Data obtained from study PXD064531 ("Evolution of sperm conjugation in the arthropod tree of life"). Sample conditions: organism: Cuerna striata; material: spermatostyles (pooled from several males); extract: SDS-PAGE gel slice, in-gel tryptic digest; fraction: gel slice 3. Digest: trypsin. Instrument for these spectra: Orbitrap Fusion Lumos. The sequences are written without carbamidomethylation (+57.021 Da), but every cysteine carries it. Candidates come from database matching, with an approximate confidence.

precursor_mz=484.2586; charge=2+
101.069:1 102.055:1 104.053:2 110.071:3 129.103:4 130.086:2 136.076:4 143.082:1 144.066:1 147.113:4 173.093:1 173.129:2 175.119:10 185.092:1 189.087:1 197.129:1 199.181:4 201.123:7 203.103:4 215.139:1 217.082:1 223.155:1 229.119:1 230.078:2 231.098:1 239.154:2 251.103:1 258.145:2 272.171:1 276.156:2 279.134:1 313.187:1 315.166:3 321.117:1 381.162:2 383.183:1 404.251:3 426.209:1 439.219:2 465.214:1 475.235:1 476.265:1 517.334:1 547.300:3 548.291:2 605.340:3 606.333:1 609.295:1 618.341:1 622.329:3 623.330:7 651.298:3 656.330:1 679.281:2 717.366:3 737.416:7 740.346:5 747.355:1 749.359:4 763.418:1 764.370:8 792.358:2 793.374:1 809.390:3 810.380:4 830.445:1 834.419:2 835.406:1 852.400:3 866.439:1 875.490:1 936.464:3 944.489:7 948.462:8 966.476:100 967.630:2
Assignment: TEGYITGVK
P(correct): 90%
Error: +0.4 ppm
Share of listed intensity explained: 11%
Bonds covered: 4 of 8
Stretches of unproven order: T1-E2, G3-Y4, T6-V8
Fragment assignments:
147.113	y1
404.251	y4
517.334	y5
737.416	y7
231.098	b2
129.103	y1-H2O
130.086	y1-NH3
203.103	a2
102.055	immonium E
136.076	immonium Y